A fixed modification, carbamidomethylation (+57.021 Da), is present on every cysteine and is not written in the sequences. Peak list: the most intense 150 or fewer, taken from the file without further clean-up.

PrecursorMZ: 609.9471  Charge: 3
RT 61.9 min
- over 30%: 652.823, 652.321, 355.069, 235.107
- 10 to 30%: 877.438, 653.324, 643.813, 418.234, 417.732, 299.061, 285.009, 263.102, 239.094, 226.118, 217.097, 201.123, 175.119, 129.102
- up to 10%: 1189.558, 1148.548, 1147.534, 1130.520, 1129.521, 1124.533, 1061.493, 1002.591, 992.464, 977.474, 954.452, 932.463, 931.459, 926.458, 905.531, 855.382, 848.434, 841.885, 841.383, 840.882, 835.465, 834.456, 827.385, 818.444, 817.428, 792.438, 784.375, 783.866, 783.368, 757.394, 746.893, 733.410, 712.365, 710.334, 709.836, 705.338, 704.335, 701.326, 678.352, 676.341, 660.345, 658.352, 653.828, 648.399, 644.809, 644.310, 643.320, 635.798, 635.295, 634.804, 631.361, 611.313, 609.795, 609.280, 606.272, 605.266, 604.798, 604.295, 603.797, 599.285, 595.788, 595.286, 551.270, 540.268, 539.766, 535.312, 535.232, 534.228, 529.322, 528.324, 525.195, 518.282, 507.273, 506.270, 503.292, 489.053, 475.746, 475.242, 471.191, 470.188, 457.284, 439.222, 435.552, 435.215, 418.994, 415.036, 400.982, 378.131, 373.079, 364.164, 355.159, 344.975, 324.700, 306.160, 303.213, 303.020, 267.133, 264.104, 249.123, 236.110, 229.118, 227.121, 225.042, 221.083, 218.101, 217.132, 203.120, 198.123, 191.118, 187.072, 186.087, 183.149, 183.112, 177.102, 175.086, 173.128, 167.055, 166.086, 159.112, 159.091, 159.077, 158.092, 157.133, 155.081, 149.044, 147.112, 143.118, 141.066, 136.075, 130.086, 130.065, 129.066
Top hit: FDFDPQEDGELGFRR
Assignment confidence: 99%
Modifications: none
Calculated monoisotopic mass: 1826.8224 Da
From protein: Growth factor receptor-bound protein 2 (GRB2, P62993)
Location: 165-179
Protein's organism: Homo sapiens
Neutral mass: 1826.819 Da
Marked peaks:
175.119 → y1 +R
535.312 → y4 +GFR
648.399 → y5 +L
324.700 → y5²⁺
834.456 → y7 +GE
417.732 → y7²⁺
475.242 → y8²⁺ +D
539.766 → y9²⁺ +E
603.797 → y10²⁺ +Q
652.321 → y11²⁺ +P
709.836 → y12²⁺ +D
783.368 → y13²⁺ +F
840.882 → y14²⁺ +D
263.102 → b2 +FD
525.195 → b4 +FD
158.092 → y1-NH3
518.282 → y4-NH3
631.361 → y5-NH3
817.428 → y7-NH3
932.463 → y8-NH3
1061.493 → y9-NH3
1189.558 → y10-NH3
595.286 → y10-NH3²⁺
643.320 → y11-H2O²⁺
643.813 → y11-NH3²⁺
701.326 → y12-NH3²⁺
235.107 → a2
355.159 → int. PQE
378.131 → int. DFD
470.188 → int. DPQE
236.110 → a2 iso1
264.104 → b2 iso1
418.234 → y7²⁺ iso1
471.191 → int. DPQE iso1
475.746 → y8²⁺ iso1
540.268 → y9²⁺ iso1
595.788 → y10-NH3²⁺ iso1
604.295 → y10²⁺ iso1
604.798 → y10²⁺ iso2
644.310 → y11-NH3²⁺ iso1
644.809 → y11-NH3²⁺ iso2
652.823 → y11²⁺ iso1
653.324 → y11²⁺ iso2
653.828 → y11²⁺ iso3
710.334 → y12²⁺ iso1
783.866 → y13²⁺ iso1
784.375 → y13²⁺ iso2
835.465 → y7 iso1
841.383 → y14²⁺ iso1
841.885 → y14²⁺ iso2

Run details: Taxonomy: Homo sapiens. The sample: clinical group: rheumatoid arthritis; material: CD4+ T cells; treatment: tocilizumab; time: 4 months; method: LC-MS/MS Q Exactive. Ion dissociation was performed by HCD.